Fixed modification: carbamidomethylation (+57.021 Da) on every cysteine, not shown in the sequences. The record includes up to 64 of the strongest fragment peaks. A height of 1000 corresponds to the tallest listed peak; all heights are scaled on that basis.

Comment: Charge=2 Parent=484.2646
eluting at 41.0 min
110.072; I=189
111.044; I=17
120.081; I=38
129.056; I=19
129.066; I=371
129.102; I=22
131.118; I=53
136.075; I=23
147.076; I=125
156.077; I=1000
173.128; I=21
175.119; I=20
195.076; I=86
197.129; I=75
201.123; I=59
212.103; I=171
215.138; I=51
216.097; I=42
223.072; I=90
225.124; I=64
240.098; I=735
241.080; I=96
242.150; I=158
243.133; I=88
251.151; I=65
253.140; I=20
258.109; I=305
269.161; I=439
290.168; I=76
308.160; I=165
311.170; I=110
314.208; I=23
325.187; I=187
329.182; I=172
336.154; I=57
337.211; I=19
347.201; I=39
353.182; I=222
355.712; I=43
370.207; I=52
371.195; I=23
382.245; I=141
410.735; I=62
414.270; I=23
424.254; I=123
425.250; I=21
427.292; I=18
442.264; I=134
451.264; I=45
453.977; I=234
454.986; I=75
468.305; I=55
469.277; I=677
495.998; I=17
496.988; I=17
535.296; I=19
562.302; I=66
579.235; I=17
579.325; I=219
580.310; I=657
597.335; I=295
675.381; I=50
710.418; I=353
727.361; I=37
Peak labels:
  110.072 imm. H
  156.077 y(1)
  173.128 internal SL-CO
  201.123 internal SL
  216.097 internal QS
  240.098 b(2)-H2O
  241.080 b(2)-NH3
  242.150 internal QI
  251.151 y(2)-H2O
  258.109 b(2)
  269.161 y(2)
  290.168 y(5)-H2O(2+)
  311.170 internal IQS-H2O
  314.208 internal SLL
  329.182 internal IQS
  347.201 y(6)-NH3(2+)
  353.182 b(3)-H2O
  355.712 y(6)(2+)
  370.207 internal QIQ
  371.195 b(3)
  382.245 y(3)
  410.735 y(7)-H2O(2+)
  442.264 internal IQSL
  451.264 y(4)-H2O
  469.277 y(4)
  579.325 y(5)-H2O
  580.310 y(5)-NH3
  597.335 y(5)
  710.418 y(6)
Putative peptide: EQIQSLLH - 0.99
Modified residues: none; Elemental formula: C42H70N12O14; Precursor error: +1.2 ppm; Explained intensity: 72%; Protein match: Aspartyl/asparaginyl beta-hydroxylase (ASPH, Q12797); Protein positions: 149-156; Neutral mass: 966.515 Da; Residues whose order the peaks leave open: E1-Q2

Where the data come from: The biological source of the sample is Homo sapiens. The peptide ions were fragmented by HCD.